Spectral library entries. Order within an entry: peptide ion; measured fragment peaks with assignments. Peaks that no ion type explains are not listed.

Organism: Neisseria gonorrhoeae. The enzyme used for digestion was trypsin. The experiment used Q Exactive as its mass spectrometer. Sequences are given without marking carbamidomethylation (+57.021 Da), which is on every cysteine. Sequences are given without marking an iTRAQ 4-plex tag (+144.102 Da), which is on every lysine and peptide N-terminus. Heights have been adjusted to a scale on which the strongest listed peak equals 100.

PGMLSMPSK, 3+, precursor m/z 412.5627
• mz: 145.109 y: 20 assignment: intact tag
• mz: 157.097 y: 3 assignment: int PS-28
• mz: 185.092 y: 1 assignment: int PS
• mz: 242.161 y: 2 assignment: b1
• mz: 271.188 y: 3 assignment: a2
• mz: 274.189 y: 1 assignment: y1-17
• mz: 291.215 y: 100 assignment: y1
• mz: 299.183 y: 14 assignment: b2
• mz: 360.236 y: 8 assignment: y2-18
• mz: 378.246 y: 97 assignment: y2
• mz: 402.228 y: 43 assignment: a3
• mz: 430.223 y: 55 assignment: b3
• mz: 457.288 y: 4 assignment: y3-18
• mz: 475.299 y: 83 assignment: y3
• mz: 515.312 y: 28 assignment: a4
• mz: 543.308 y: 36 assignment: b4
• mz: 602.344 y: 23 assignment: a5
• mz: 606.338 y: 2 assignment: y4
• mz: 612.329 y: 73 assignment: b5-18
• mz: 630.339 y: 29 assignment: b5
• mz: 733.384 y: 2 assignment: a6
• mz: 743.364 y: 2 assignment: b6-18
• mz: 761.384 y: 1 assignment: b6
Confidence: almost certain, 99%

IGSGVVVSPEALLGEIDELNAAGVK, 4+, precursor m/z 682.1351
• mz: 145.108 y: 21 assignment: intact tag
• mz: 185.092 y: 3 assignment: int SP
• mz: 187.072 y: 5 assignment: int GE
• mz: 187.108 y: 3 assignment: int VS
• mz: 199.108 y: 4 assignment: int PE-28
• mz: 201.123 y: 11 assignment: int ID-28
• mz: 217.082 y: 3 assignment: int DE-28
• mz: 227.102 y: 22 assignment: int PE
• mz: 228.135 y: 4 assignment: int LN
• mz: 229.118 y: 5 assignment: int ID
• mz: 245.076 y: 12 assignment: int DE
• mz: 291.215 y: 91 assignment: y1
• mz: 298.139 y: 27 assignment: int PEA
• mz: 300.157 y: 11 assignment: int LGE
• mz: 314.137 y: 7 assignment: int SPE
• mz: 315.215 y: 3 assignment: b2
• mz: 340.151 y: 3 assignment: int EID-18
• mz: 358.163 y: 4 assignment: int EID
• mz: 385.173 y: 3 assignment: int SPEA
• mz: 390.284 y: 15 assignment: y2
• mz: 402.248 y: 7 assignment: b3
• mz: 411.222 y: 6 assignment: int PEAL
• mz: 441.255 y: 4 assignment: b4-18
• mz: 447.306 y: 66 assignment: y3
• mz: 459.269 y: 25 assignment: b4
• mz: 518.343 y: 35 assignment: y4
• mz: 530.341 y: 14 assignment: a5
• mz: 558.339 y: 96 assignment: b5
• mz: 589.379 y: 21 assignment: y5
• mz: 657.405 y: 100 assignment: b6
• mz: 686.399 y: 4 assignment: y6-17
• mz: 703.425 y: 21 assignment: y6
• mz: 756.476 y: 44 assignment: b7
• mz: 843.507 y: 35 assignment: b8
• mz: 1140.648 y: 15 assignment: b11
Confidence: almost certain, 99%

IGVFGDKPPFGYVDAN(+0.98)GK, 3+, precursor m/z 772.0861
• mz: 120.081 y: 3 assignment: immonium F
• mz: 136.076 y: 3 assignment: immonium Y
• mz: 145.109 y: 37 assignment: intact tag
• mz: 230.199 y: 9 assignment: a1
• mz: 258.193 y: 9 assignment: b1
• mz: 291.215 y: 11 assignment: y1
• mz: 302.150 y: 3 assignment: int PFG
• mz: 315.215 y: 9 assignment: b2
• mz: 342.180 y: 2 assignment: int PPF
• mz: 348.236 y: 97 assignment: y2
• mz: 370.256 y: 6 assignment: int KP
• mz: 386.288 y: 26 assignment: a3
• mz: 399.203 y: 3 assignment: int PPFG
• mz: 414.283 y: 30 assignment: b3
• mz: 445.253 y: 6 assignment: y3-18
• mz: 446.235 y: 2 assignment: y3-17
• mz: 463.263 y: 20 assignment: y3
• mz: 465.212 y: 3 assignment: int PFGY
• mz: 516.290 y: 2 assignment: y4-18
• mz: 534.302 y: 31 assignment: y4
• mz: 561.352 y: 9 assignment: b4
• mz: 562.265 y: 5 assignment: int PPFGY
• mz: 592.322 y: 11 assignment: int FGDK
• mz: 618.378 y: 3 assignment: b5
• mz: 649.327 y: 20 assignment: y5
• mz: 730.389 y: 3 assignment: y6-18
• mz: 733.400 y: 29 assignment: b6
• mz: 877.460 y: 3 assignment: y14(2+)
• mz: 911.462 y: 4 assignment: y7
• mz: 950.479 y: 2 assignment: y8-18
• mz: 968.480 y: 20 assignment: y8
• mz: 977.602 y: 7 assignment: a7
• mz: 1005.597 y: 29 assignment: b7
• mz: 1102.650 y: 17 assignment: b8
• mz: 1115.553 y: 8 assignment: y9
• mz: 1212.603 y: 25 assignment: y10
• mz: 1291.646 y: 6 assignment: y11-18
• mz: 1309.655 y: 68 assignment: y11
• mz: 1318.774 y: 13 assignment: a10
• mz: 1346.774 y: 8 assignment: b10
• mz: 1403.794 y: 16 assignment: b11
• mz: 1538.855 y: 15 assignment: a12
• mz: 1566.852 y: 12 assignment: b12
• mz: 1581.850 y: 29 assignment: y12
• mz: 1780.949 y: 10 assignment: b14
• mz: 1900.965 y: 27 assignment: y15
• mz: 1967.015 y: 8 assignment: b16
• mz: 2000.026 y: 3 assignment: y16
• mz: 2057.053 y: 23 assignment: y17
• mz: 2314.239 y: 100 assignment: p
Confidence: almost certain, 99%